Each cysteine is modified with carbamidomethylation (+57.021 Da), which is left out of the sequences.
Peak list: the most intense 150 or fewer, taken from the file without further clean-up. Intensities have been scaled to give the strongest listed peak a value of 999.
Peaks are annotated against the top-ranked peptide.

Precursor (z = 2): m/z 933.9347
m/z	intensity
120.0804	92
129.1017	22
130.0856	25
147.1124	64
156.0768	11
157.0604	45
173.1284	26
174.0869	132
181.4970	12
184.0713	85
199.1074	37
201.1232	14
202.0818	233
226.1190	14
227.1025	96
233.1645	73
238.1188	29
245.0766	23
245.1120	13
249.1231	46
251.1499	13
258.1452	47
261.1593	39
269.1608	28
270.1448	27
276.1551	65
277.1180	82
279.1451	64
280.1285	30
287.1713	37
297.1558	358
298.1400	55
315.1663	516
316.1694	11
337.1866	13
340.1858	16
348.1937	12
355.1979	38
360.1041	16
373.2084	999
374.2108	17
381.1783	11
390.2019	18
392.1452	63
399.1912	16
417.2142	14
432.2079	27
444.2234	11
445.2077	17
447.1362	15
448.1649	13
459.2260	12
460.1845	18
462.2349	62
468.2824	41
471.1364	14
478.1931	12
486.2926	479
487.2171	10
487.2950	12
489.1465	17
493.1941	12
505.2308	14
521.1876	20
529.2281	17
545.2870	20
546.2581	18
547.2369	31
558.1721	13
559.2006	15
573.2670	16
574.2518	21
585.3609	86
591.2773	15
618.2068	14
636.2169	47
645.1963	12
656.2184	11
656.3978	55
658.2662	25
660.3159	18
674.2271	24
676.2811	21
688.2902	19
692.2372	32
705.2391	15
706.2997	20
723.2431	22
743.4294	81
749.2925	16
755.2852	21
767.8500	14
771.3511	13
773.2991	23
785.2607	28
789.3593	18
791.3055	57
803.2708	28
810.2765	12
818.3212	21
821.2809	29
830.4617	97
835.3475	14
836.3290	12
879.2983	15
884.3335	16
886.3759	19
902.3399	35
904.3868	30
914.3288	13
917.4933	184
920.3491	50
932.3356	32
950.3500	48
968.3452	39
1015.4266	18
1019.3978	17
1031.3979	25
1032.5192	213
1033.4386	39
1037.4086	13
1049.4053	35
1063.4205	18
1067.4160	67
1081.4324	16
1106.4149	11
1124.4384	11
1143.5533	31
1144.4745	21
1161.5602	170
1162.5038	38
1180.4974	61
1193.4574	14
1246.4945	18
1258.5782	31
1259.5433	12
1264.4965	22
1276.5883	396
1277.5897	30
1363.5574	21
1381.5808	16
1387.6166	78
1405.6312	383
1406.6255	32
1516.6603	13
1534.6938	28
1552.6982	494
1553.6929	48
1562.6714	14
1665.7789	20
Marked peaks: 120.0804 is imm. F | 129.1017 is y1-H2O | 130.0856 is y1-NH3 | 147.1124 is y1 | 173.1284 is int SI-CO | 174.0869 is a2 | 184.0713 is b2-H2O | 199.1074 is int PE-CO | 201.1232 is int SI | 202.0818 is b2 | 227.1025 is int PE | 233.1645 is int IF-CO | 245.0766 is int ED | 249.1231 is int FE-CO | 258.1452 is y2-H2O | 261.1593 is int IF | 276.1551 is y2 | 277.1180 is int FE | 287.1713 is a3 | 297.1558 is b3-H2O | 298.1400 is b3-NH3 | 315.1663 is b3 | 316.1694 is b3 iso1 | 340.1858 is int LPE | 348.1937 is int SIF | 355.1979 is y3-H2O | 360.1041 is int DED | 373.2084 is y3 | 374.2108 is y3 iso1 | 390.2019 is int IFE | 392.1452 is int FED | 444.2234 is b4-H2O | 445.2077 is b4-NH3 | 447.1362 is int DEDS | 462.2349 is b4 | 468.2824 is y4-H2O | 486.2926 is y4 | 487.2950 is y4 iso1 | 489.1465 is int EDED | 505.2308 is int IFED | 521.1876 is int FEDE | 573.2670 is b5-H2O | 574.2518 is b5-NH3 | 585.3609 is y5 | 591.2773 is b5 | 656.3978 is y6 | 688.2902 is b6-H2O | 706.2997 is b6 | 743.4294 is y7 | 767.8500 is y14-H2O(2+) | 818.3212 is b7-NH3 | 830.4617 is y8 | 835.3475 is b7 | 917.4933 is y9 | 1019.3978 is b9-H2O | 1032.5192 is y10 | 1037.4086 is b9 | 1124.4384 is b10 | 1143.5533 is y11-H2O | 1161.5602 is y11 | 1193.4574 is b11-H2O | 1258.5782 is y12-H2O | 1264.4965 is b12-H2O | 1276.5883 is y12 | 1277.5897 is y12 iso1 | 1363.5574 is b13-H2O | 1381.5808 is b13 | 1387.6166 is y13-H2O | 1405.6312 is y13 | 1406.6255 is y13 iso1 | 1534.6938 is y14-H2O | 1552.6982 is y14 | 1553.6929 is y14 iso1 | 1665.7789 is y15
Leading candidate: NSIFEDEDSSSAVLPEK (confidence 99%)
Calculated mass: 1865.8531 Da
Bond coverage: 15 of 16
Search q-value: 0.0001
Observed mass: 1865.855 Da

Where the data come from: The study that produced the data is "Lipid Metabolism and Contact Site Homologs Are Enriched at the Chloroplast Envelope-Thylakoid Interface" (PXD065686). Origin (species): Lathyrus oleraceus. Sample details: material: chloroplast membrane fraction; extract: sucrose gradient membrane fraction, in-gel tryptic digest. Proteins were digested with trypsin. Instrument: Orbitrap Eclipse.